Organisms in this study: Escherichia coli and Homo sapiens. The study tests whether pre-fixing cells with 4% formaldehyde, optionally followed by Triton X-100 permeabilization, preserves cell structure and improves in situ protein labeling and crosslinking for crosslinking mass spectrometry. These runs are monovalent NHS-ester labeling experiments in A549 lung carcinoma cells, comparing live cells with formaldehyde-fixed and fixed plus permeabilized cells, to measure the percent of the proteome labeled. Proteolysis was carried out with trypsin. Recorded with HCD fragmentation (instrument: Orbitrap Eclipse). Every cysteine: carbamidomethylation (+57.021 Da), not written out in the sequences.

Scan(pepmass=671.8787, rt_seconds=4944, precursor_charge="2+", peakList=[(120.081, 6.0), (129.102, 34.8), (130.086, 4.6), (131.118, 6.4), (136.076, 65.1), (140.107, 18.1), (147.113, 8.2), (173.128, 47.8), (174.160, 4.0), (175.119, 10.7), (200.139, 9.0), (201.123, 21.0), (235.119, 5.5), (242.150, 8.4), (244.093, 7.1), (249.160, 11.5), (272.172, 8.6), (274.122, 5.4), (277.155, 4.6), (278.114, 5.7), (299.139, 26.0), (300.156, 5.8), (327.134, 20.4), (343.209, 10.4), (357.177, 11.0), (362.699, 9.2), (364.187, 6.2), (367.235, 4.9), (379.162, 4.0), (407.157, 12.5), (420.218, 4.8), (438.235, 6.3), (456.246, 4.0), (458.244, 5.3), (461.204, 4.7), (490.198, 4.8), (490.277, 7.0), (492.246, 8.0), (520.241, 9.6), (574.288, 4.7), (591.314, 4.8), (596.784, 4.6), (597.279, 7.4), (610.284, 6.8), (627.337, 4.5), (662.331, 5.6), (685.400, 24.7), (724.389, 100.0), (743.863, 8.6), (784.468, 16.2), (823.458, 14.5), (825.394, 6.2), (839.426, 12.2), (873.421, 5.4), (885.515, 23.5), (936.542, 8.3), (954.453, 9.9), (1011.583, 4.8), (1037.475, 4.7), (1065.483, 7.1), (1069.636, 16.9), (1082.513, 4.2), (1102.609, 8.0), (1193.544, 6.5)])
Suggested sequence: LCK[+56.0262]TVGATALPR (90%)
Calculated monoisotopic mass: 1341.7439 Da
Precursor mass error: -0.8 ppm
Share of listed intensity explained: 14%
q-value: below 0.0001
Protein match: T-complex protein 1 subunit theta (CCT8, P50990)
Position in protein: 324-335
Organism: Homo sapiens
Fragment matches:
m/z 175.119: y1
m/z 272.172: y2
m/z 274.122: b2
m/z 458.244: b3
m/z 685.400: y7
m/z 784.468: y8
m/z 885.515: y9
m/z 1069.636: y10